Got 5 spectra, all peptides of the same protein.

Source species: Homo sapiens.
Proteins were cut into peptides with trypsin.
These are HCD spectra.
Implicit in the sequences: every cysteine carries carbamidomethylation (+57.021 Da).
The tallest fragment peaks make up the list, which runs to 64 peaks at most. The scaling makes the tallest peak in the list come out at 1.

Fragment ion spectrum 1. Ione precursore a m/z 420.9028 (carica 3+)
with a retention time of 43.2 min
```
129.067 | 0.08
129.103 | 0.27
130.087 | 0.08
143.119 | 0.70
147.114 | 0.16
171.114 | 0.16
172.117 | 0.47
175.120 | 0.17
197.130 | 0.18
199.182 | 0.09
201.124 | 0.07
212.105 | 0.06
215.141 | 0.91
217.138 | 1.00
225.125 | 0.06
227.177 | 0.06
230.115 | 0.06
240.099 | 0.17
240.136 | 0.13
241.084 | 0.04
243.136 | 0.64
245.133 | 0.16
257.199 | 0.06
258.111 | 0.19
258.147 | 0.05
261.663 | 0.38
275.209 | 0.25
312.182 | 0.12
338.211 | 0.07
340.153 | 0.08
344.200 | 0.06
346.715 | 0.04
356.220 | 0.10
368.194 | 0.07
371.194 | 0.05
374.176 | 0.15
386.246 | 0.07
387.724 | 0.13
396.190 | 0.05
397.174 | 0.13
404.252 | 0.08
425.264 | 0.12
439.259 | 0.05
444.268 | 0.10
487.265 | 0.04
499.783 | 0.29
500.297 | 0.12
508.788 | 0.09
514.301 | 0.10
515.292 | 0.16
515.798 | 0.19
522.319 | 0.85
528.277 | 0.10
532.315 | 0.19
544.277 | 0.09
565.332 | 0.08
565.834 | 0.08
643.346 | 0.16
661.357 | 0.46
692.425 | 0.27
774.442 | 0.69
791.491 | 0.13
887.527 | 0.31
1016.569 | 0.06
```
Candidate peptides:
1) MLEILEQQ(deam)KK (prob. 98%)
Explained peaks:
m/z 147.114: y1
m/z 275.209: y2
m/z 404.252: y3
m/z 532.315: y4
m/z 661.357: y5
m/z 774.442: y6
m/z 387.724: y6++
m/z 887.527: y7
m/z 444.268: y7++
m/z 1016.569: y8
m/z 508.788: y8++
m/z 565.332: y9++
m/z 245.133: b2
m/z 374.176: b3
m/z 487.265: b4
m/z 129.103: y1-H2O
m/z 130.087: y1-NH3
m/z 257.199: y2-H2O
m/z 386.246: y3-H2O
m/z 514.301: y4-H2O
m/z 258.147: y4-NH3++
m/z 643.346: y5-H2O
m/z 499.783: y8-H2O++
m/z 217.138: a2
m/z 338.211: internal-LEI-H2O
m/z 356.220: internal-LEI
m/z 371.194: internal-LEQ
m/z 565.834: y9++ M+1

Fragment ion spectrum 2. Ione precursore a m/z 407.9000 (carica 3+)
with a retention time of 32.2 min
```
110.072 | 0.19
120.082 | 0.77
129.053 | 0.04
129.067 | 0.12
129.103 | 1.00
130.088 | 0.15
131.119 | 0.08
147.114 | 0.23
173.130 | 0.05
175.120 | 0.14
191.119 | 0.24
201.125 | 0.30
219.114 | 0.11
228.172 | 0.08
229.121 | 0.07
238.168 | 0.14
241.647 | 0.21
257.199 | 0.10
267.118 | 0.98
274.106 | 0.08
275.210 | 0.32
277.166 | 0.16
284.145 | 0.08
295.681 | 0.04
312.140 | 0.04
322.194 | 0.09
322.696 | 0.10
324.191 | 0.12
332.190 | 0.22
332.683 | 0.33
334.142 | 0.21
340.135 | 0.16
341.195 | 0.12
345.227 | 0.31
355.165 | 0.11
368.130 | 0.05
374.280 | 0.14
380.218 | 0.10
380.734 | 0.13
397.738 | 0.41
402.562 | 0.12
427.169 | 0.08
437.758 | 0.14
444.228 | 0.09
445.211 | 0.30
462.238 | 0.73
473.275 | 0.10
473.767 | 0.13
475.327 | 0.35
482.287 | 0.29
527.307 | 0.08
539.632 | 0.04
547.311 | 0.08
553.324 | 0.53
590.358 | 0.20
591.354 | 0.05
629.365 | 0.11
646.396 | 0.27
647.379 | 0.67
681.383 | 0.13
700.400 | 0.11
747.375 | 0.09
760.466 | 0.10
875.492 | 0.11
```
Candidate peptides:
1) KFADIGN(deam)TVKK (prob. 90%)
Explained peaks:
m/z 147.114: y1
m/z 275.210: y2
m/z 374.280: y3
m/z 475.327: y4
m/z 238.168: y4++
m/z 590.358: y5
m/z 295.681: y5++
m/z 647.379: y6
m/z 324.191: y6++
m/z 760.466: y7
m/z 380.734: y7++
m/z 875.492: y8
m/z 473.767: y9++
m/z 462.238: b4
m/z 747.375: b7
m/z 129.103: y1-H2O
m/z 130.088: y1-NH3
m/z 257.199: y2-H2O
m/z 629.365: y6-H2O
m/z 444.228: b4-H2O
m/z 445.211: b4-NH3
m/z 274.106: internal-GN(deam)T
m/z 334.142: internal-FAD
m/z 120.082: imm F

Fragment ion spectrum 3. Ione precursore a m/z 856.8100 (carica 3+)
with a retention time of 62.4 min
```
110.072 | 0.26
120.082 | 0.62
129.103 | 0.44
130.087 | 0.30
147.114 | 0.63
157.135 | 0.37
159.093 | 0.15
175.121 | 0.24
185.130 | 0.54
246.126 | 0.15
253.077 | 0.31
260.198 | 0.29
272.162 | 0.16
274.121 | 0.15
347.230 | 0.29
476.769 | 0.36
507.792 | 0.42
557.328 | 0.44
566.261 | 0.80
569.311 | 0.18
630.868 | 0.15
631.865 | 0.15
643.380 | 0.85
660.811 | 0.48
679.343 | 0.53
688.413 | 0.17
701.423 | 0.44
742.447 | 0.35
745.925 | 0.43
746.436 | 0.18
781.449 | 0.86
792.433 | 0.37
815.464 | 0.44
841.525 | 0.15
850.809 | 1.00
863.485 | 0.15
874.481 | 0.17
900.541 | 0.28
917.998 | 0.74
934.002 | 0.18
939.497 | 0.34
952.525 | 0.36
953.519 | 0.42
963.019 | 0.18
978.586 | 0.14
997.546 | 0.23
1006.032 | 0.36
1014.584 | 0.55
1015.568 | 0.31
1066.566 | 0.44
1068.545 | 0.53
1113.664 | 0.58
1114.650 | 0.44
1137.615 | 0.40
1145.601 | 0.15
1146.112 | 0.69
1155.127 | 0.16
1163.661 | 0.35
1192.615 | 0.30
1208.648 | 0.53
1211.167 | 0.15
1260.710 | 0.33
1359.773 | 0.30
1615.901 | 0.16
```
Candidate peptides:
1) VKRFIQENVFVAANHNGSPLSIK (prob. 99%)
Explained peaks:
m/z 147.114: y1
m/z 260.198: y2
m/z 347.230: y3
m/z 701.423: y7
m/z 815.464: y8
m/z 952.525: y9
m/z 476.769: y9++
m/z 1066.566: y10
m/z 1137.615: y11
m/z 569.311: y11++
m/z 1208.648: y12
m/z 1015.568: b8
m/z 1114.650: b9
m/z 963.019: b17++
m/z 1155.127: b21++
m/z 129.103: y1-H2O
m/z 130.087: y1-NH3
m/z 997.546: b8-H2O
m/z 1146.112: b21-H2O++
m/z 850.809: p-H2O+++
m/z 110.072: imm H
m/z 120.082: imm F

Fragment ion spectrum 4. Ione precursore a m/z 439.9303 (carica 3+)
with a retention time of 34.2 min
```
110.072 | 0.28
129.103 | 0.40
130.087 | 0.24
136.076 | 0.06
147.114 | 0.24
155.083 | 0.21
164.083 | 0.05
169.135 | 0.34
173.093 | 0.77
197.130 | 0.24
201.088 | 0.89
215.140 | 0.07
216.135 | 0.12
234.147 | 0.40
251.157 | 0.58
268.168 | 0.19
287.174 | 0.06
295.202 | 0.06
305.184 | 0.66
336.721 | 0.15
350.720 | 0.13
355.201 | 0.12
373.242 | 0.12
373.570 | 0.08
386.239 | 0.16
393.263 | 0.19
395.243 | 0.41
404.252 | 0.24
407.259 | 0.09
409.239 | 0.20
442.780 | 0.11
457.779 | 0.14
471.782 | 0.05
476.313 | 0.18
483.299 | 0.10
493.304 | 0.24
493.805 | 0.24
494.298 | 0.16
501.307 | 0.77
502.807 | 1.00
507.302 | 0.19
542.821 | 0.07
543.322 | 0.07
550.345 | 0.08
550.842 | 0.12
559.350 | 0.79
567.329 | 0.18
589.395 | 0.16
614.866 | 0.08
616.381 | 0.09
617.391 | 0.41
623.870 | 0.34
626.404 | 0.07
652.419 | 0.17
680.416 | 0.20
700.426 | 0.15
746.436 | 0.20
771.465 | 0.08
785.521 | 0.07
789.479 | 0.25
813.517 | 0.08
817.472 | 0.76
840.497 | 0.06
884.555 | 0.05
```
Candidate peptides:
1) AELPRIHPVASK (prob. 99%)
Explained peaks:
m/z 147.114: y1
m/z 234.147: y2
m/z 305.184: y3
m/z 404.252: y4
m/z 501.307: y5
m/z 251.157: y5++
m/z 502.807: y9++
m/z 559.350: y10++
m/z 623.870: y11++
m/z 201.088: b2
m/z 567.329: b5
m/z 680.416: b6
m/z 817.472: b7
m/z 409.239: b7++
m/z 507.302: b9++
m/z 542.821: b10++
m/z 129.103: y1-H2O
m/z 130.087: y1-NH3
m/z 216.135: y2-H2O
m/z 287.174: y3-H2O
m/z 386.239: y4-H2O
m/z 483.299: y5-H2O
m/z 493.805: y9-H2O++
m/z 494.298: y9-NH3++
m/z 550.345: y10-H2O++
m/z 614.866: y11-H2O++
m/z 173.093: a2
m/z 652.419: a6
m/z 789.479: a7
m/z 169.135: internal-PV-CO
m/z 197.130: internal-PV
m/z 268.168: internal-PVA
m/z 355.201: internal-PVAS
m/z 700.426: internal-PRIHPV
m/z 110.072: imm H
m/z 543.322: b10++ M+1

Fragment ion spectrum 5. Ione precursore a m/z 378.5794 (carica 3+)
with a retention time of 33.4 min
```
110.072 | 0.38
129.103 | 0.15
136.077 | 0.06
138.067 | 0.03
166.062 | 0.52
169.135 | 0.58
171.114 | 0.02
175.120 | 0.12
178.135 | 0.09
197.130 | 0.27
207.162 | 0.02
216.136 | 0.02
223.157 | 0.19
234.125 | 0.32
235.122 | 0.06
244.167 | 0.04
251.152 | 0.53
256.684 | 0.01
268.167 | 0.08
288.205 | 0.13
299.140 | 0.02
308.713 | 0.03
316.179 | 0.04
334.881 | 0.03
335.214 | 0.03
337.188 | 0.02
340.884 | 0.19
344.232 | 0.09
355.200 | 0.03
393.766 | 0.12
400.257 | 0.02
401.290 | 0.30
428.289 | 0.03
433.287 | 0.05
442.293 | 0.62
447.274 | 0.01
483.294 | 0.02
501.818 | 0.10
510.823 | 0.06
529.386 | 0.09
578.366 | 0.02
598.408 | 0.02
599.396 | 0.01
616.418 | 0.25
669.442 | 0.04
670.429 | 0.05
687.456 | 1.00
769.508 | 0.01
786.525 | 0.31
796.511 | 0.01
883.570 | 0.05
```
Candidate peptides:
1) IHPVASKLLR (prob. 99%)
Explained peaks:
m/z 175.120: y1
m/z 288.205: y2
m/z 401.290: y3
m/z 529.386: y4
m/z 616.418: y5
m/z 308.713: y5++
m/z 687.456: y6
m/z 344.232: y6++
m/z 786.525: y7
m/z 393.766: y7++
m/z 442.293: y8++
m/z 510.823: y9++
m/z 340.884: y9+++
m/z 251.152: b2
m/z 447.274: b4
m/z 256.684: y4-NH3++
m/z 598.408: y5-H2O
m/z 599.396: y5-NH3
m/z 669.442: y6-H2O
m/z 670.429: y6-NH3
m/z 433.287: y8-H2O++
m/z 501.818: y9-H2O++
m/z 223.157: a2
m/z 169.135: internal-PV-CO
m/z 171.114: internal-VA
m/z 197.130: internal-PV
m/z 216.136: internal-SK
m/z 235.122: internal-HP
m/z 268.167: internal-PVA
m/z 355.200: internal-PVAS
m/z 400.257: internal-ASKL
m/z 483.294: internal-PVASK
m/z 110.072: imm H

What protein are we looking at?
Uridine 5'-monophosphate synthase (UMPS, P11172).

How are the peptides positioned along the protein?
MLEILEQQKK (179-188), VKRFIQENVFVAANHNGSPLSIK (197-219), AELPRIHPVASK (231-242), IHPVASKLLR (236-245), KFADIGNTVKK (314-324).

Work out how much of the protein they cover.
59 of the 480 residues, or 12%.